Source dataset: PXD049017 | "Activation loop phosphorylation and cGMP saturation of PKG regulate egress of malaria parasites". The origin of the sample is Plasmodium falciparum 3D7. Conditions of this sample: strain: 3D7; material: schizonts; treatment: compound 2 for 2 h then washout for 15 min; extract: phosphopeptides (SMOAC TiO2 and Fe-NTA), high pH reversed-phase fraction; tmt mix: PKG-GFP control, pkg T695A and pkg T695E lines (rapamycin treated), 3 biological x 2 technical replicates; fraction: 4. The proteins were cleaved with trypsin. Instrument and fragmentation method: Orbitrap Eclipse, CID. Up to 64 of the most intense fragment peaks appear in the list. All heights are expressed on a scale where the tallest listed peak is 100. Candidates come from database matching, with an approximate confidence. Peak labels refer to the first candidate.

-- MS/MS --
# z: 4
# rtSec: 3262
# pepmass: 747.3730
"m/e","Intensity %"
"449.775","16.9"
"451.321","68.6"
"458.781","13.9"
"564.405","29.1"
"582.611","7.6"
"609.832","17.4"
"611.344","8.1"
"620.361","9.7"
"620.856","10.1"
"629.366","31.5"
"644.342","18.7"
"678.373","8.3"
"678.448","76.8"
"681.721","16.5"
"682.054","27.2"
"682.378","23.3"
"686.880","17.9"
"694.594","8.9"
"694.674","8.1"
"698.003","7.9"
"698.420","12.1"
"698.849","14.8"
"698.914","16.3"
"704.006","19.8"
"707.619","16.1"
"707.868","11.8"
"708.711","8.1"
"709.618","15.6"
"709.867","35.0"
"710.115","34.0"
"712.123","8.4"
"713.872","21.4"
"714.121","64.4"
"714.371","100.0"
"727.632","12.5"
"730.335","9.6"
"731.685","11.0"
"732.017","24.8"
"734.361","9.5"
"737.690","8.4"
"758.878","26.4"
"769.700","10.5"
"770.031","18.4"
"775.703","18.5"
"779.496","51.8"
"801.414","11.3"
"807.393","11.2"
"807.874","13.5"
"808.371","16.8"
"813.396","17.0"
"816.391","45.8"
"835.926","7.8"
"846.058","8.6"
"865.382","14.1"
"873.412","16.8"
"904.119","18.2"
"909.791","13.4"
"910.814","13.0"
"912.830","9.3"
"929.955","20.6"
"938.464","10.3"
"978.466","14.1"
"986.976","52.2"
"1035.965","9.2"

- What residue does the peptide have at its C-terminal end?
  Lysine [K].

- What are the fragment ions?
  y(1)+ +K(tmtpro) (451.321), y(2)+ +I (564.405), y(3)+ +N (678.448), y(4)+ +T (779.496), y(5)++ +H (458.781), y(8)++ +NIN (629.366), y(9)++ +D (686.880), y(11)++ +ND (801.414), b(7)++ (609.832), b(10)++ +S(ph)ND (807.874), b(11)++ +D (865.382), b(14)++ +NIN (1035.965), b(18)+++ (846.058), y(5)-H2O++ (449.775), y(8)-H2O++ (620.361), y(8)-NH3++ (620.856), y(9)-NH3++ (678.373), y(12)-H3PO4++ (835.926), b(8)-H3PO4++ (644.342), b(10)-H3PO4++ (758.878), b(11)-H3PO4++ (816.391), b(12)-H3PO4++ (873.412), b(13)-H3PO4++ (929.955), b(14)-H3PO4++ (986.976), b(10)++ isotope (808.371)

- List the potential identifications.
  (tmtpro)-LRENYTHS(ph)NDDNINHTNIK(tmtpro)
Probability correct: 98%